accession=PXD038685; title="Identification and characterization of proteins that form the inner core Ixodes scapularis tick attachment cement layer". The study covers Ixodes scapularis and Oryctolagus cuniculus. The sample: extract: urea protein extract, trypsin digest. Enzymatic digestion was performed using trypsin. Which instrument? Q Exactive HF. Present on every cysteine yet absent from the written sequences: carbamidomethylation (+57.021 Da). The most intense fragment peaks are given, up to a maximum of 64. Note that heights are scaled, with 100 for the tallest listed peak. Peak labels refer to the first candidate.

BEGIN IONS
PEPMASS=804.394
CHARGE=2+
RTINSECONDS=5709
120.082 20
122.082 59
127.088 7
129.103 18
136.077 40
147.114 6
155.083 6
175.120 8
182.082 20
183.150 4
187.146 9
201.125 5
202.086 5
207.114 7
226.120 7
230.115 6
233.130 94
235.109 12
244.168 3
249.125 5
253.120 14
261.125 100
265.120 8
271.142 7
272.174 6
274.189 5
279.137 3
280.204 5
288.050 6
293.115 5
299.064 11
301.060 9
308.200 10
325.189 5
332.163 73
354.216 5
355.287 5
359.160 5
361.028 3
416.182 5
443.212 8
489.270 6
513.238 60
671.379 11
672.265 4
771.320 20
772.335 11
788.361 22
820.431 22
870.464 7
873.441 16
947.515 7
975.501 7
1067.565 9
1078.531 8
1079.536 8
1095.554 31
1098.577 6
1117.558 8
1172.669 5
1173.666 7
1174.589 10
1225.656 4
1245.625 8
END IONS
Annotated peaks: 332.16 is internal PYA; 513.24 is y4; 136.08 is imm Y; 1095.55 is b11; 820.43 is y7; 788.36 is b8; 182.08 is y1; 253.12 is y2; 235.11 is y2-H2O; 1174.59 is b12-H2O; 308.20 is internal PPI; 1067.57 is a11; 1079.54 is b11-NH3 iso1; 1078.53 is b11-NH3; 127.09 is a2; 226.12 is b3; 155.08 is b2; 416.18 is y3; 325.19 is internal PAGV
Interpretation: GPAGVENYPPIPYAY
Reliability: 99%
Mods: none
Calculated mass: 1606.7668 Da
Bonds covered: 7 of 14
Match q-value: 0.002
Source protein: Cuticular protein, putative (IscW_ISCW017291, B7PA49)
Location: 8-22
Measured neutral mass: 1606.773 Da